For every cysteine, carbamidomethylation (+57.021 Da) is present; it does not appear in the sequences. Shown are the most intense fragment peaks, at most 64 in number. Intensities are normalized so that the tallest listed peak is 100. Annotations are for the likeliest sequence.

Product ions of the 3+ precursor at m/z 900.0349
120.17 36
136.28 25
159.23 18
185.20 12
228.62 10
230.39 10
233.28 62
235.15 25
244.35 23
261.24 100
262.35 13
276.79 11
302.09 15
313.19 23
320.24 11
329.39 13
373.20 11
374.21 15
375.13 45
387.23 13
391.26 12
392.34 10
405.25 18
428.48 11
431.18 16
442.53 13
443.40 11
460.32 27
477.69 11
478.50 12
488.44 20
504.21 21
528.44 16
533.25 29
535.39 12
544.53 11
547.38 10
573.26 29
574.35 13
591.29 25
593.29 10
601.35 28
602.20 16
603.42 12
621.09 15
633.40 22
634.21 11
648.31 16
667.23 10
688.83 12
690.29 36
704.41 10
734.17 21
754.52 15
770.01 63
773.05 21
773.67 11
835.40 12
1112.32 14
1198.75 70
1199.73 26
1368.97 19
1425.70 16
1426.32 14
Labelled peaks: 244.35: y2 +PK; 391.26: y3 +M[Oxidation]; 591.29: y5 +AE; 754.52: y6 +Y; 428.48: y7 2+ +T; 1112.32: y9 +EQ; 667.23: y11 2+ +GY; 773.05: y13 2+ +PD; 320.24: b3 +DFG; 621.09: b5 +WD; 373.20: y3-H2O; 374.21: y3-NH3; 573.26: y5-H2O; 302.09: b3-H2O; 235.15: a2; 690.29: a6; 120.17: imm F; 136.28: imm Y; 159.23: imm W; 574.35: y5-H2O isotope
Call: DFGWDPCFQPDGYEQTYAEM[Oxidation]PK isolated at M+1 (prob. 85%)
Mods: oxidation on M20
Elemental formula: C121H161N27O40S2
Theoretical neutral mass: 2696.0836 Da
Bonds covered: 10 of 21

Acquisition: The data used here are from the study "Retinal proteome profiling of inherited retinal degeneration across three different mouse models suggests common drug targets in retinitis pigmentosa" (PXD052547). The sample was taken from Mus musculus. Recorded for this sample: material: retina; genotype: RhoP23H/WT heterozygous; health: retinitis pigmentosa model (autosomal dominant). Peptides were generated by digestion with trypsin. Which instrument and fragmentation? Orbitrap Fusion Lumos and HCD. MS2 resolution: low (0.5 m/z tolerance).